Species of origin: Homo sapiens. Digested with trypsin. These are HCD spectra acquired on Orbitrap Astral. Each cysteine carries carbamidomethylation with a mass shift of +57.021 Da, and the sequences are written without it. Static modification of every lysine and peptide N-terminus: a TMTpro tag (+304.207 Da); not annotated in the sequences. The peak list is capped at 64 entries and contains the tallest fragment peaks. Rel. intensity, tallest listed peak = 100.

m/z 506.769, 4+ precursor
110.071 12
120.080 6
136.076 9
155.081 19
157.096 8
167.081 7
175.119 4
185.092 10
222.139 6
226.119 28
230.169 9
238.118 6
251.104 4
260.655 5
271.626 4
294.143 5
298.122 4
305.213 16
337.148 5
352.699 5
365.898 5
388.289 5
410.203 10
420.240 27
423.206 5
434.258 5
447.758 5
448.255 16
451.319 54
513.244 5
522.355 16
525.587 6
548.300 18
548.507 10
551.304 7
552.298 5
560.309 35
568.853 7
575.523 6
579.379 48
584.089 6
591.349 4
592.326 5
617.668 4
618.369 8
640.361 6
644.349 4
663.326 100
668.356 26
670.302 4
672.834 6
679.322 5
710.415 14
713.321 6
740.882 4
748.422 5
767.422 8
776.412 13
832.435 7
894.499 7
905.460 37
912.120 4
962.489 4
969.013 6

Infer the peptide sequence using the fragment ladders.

A neutral mass of 2023.047 Da follows from the precursor at m/z 506.769 with charge 4+.

y series, C-terminal residue first, counted from water plus a proton (19.018):
y1 451.319: +432.301 = K(+304.21)
y2 522.355: +71.036 = A
y3 579.379: +57.024 = G
y4 710.415: +131.036 = M
y6 894.499: +184.084 = a gap, perhaps P + S
Beyond the last y ion, up to the whole peptide (MH+): 1129.56 = a gap of unknown composition

The b series is read from the N-terminus and starts from a proton (1.007):
b1 420.240: +419.233 = D with the terminal +304.21
b2 548.300: +128.060 = Q
b3 663.326: +115.026 = D
b4 776.412: +113.086 = L/I
b5 905.460: +129.048 = E

Joining the ladders at b 905.460 and y 894.499: 225.10 = a gap, perhaps P + Q

Result: DQDLE[225.10][184.084]MGAK, incomplete where a mass is shown. Any L could be I.

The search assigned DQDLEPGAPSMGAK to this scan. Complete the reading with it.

225.10: PGA, 225.111 by calculation
184.084: PS, 184.085 by calculation
Calculated mass 2023.054 Da; observed 2023.047 Da.

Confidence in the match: very strong, 99%
Explained peaks:
451.32,y1
522.36,y2
579.38,y3
710.42,y4
894.50,y6
447.76,y6(2+)
560.31,y9(2+)
420.24,b1
548.30,b2
663.33,b3
776.41,b4
905.46,b5
551.30,y9-18(2+)
155.08,PG internal
157.10,PS-28 internal
167.08,PS-18 internal
185.09,PS internal
226.12,PGA internal
410.20,PGAPS internal
305.21,cleaved tag